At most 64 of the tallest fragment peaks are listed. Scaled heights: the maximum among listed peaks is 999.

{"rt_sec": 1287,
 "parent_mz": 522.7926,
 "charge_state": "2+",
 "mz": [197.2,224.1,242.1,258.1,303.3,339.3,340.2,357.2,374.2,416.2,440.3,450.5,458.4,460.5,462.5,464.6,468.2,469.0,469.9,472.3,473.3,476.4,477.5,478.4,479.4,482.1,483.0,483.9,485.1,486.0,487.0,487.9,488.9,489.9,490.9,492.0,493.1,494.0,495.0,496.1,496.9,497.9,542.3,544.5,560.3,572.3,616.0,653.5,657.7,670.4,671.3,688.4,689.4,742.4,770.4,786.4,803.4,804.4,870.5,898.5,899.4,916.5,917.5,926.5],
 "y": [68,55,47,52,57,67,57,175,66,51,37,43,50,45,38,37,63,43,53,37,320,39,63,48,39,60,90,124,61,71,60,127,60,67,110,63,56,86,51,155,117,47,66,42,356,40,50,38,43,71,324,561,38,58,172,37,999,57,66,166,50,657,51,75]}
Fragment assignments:
303.3 y3 +GAR
416.2 y4 +L
473.3 y5 +G
560.3 y6 +S
688.4 y7 +Q
803.4 y8 +D
916.5 y9 +L
242.1 b2 +KL
357.2 b3 +D
572.3 b5 +QS
742.4 b7 +GL
870.5 b9 +GA
542.3 y6-H2O
670.4 y7-H2O
671.3 y7-NH3
786.4 y8-NH3
898.5 y9-H2O
224.1 b2-H2O
339.3 b3-H2O
468.2 b4-NH3
689.4 y7 13C
804.4 y8 13C
917.5 y9 13C
Top hit: KLDQSGLGAR
Chance of being right: 99%
Close rivals: nothing close
Modifications: none
Chemical formula: C43H77N15O15
Theoretical neutral mass: 1043.5724 Da
Matched intensity: 62%
Cleavages seen: 8 of 9
Measured neutral mass: 1043.571 Da

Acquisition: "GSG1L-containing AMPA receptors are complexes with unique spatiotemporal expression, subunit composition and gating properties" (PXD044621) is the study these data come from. Source species: Rattus norvegicus. Experimental condition: material: brain membranes; extract: affinity purified protein complexes, in-gel tryptic digest. Digestion was done with trypsin. The instrument in this experiment was LTQ Orbitrap Elite. Low-resolution MS/MS; allow 0.5 m/z on fragment masses.